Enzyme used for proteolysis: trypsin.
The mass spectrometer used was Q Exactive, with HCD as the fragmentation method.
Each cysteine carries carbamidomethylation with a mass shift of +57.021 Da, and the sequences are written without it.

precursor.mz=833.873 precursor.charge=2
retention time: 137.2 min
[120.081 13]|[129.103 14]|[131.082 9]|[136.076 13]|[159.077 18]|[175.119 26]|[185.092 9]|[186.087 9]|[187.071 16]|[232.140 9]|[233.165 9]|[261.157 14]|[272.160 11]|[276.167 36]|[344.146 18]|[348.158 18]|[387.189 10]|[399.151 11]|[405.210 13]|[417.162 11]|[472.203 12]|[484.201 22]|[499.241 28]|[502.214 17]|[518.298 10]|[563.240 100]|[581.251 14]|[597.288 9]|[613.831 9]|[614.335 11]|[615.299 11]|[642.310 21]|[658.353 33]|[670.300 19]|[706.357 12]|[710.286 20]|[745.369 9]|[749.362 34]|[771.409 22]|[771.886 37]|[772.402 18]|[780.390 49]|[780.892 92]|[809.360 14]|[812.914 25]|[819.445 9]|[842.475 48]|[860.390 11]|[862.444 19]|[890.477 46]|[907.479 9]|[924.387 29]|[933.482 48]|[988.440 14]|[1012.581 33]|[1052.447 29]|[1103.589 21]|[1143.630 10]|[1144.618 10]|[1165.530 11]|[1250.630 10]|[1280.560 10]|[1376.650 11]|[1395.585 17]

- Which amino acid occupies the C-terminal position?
  Arginine, written R.

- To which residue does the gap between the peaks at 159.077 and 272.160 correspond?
  The step is 113.083; leucine or isoleucine (L/I) has residue mass 113.084 and matches it.

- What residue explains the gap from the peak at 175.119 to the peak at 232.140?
  That is a gap of 57.021, so it matches glycine (G) (residue mass 57.021).

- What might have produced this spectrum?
  #1 SAIDDLQDVEW(ox)M(ox)GR: 0.90

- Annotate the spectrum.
  131.08  a2
159.08  b2
175.12  y1
232.14  y2
272.16  b3
344.15  internal-IDD
387.19  b4
472.20  internal-DDLQ
484.20  b5-18
502.21  b5
563.24  y4-18
581.25  y4
597.29  b6-18
615.30  b6
710.29  y5
809.36  y6
860.39  y7-64
924.39  y7
1052.45  y8
1165.53  y9
1280.56  y10
1395.59  y11

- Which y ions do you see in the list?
  y1, y2, y4, y5, y6, y7, y8, y9, y10 and y11.

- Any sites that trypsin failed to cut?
  None.